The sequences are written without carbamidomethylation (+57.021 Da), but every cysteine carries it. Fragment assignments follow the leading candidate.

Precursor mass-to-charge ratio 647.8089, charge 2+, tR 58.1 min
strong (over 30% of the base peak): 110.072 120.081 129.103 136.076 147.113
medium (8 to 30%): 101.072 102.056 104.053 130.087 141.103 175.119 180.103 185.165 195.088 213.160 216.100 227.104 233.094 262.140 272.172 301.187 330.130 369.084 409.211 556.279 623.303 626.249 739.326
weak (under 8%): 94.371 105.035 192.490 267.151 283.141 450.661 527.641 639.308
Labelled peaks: E immonium at 102.056, H immonium at 110.072, F immonium at 120.081, y(1)-H2O at 129.103, y(1)-NH3 at 130.087, y(1) at 147.113, b(2) at 195.088, internal GGT at 216.100, y(2) at 262.140, y(3) at 409.211, y(4) at 556.279, b(7) at 626.249, b(8) at 739.326
Putative peptide: HGGGTESLFFDK
Posterior probability: 99%
Modifications: none
Chemical formula: C58H83N15O19
Theoretical neutral mass: 1293.5990 Da
Explained intensity: 59%
Cleavages seen: 6 of 11
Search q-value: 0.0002
Organism: Homo sapiens
Observed mass: 1293.603 Da
Residues the ladder does not order: H1-G2, G3-S7

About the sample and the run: organism=Homo sapiens. Digestion of the proteins employed trypsin. The fragmentation method was HCD, and the measurements were made on Q Exactive.